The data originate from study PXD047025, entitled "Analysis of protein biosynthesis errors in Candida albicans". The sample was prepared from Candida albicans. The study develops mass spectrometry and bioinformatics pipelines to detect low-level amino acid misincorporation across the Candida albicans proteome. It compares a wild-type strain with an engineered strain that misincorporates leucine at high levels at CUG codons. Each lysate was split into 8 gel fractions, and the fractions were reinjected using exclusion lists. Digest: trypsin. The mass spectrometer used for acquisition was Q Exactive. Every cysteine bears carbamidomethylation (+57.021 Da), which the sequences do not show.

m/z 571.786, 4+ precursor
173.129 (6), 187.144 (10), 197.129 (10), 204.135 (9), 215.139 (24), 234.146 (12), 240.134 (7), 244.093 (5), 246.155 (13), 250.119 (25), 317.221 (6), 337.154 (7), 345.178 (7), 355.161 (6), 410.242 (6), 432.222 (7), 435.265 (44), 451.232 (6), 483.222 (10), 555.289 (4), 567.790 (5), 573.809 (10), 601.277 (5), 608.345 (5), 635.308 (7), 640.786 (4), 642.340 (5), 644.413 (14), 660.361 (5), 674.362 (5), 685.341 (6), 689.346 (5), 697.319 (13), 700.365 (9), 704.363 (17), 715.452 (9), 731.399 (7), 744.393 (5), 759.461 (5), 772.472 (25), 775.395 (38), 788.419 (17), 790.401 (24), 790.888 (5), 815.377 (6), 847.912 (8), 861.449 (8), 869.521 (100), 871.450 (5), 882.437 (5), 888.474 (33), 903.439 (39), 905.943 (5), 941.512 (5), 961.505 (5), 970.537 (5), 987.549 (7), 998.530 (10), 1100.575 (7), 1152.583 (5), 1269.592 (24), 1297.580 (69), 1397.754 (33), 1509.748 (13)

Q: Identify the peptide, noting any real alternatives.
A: (-17.03)-QKDQVDGKDYHVLANNLESK, 99%

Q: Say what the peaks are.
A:
  234.146 y2+
  240.134 b2+
  337.154 b3-H2O+
  345.178 y3-H2O+
  355.161 b3+
  483.222 b4+
  640.786 b11-NH3++
  697.319 b6+
  704.363 y6+
  775.395 y7+
  790.888 b14++
  847.912 b15++
  871.450 y8-NH3+
  882.437 b8+
  888.474 y8+
  970.537 y9-NH3+
  987.549 y9+
  1269.592 a11+
  1297.580 b11+
  1509.748 b13+

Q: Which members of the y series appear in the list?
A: y2, y6, y7, y8 and y9.

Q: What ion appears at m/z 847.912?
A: The ion b15++ accounts for m/z 847.912: the first 15 residues (QKDQVDGKDYHVLAN), charge 2+.

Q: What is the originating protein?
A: Small ribosomal subunit protein uS13 (RPS18, A0A1D8PQQ5), residues 89 to 108.

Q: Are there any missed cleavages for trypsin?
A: It contains 2, located after K2 and K8.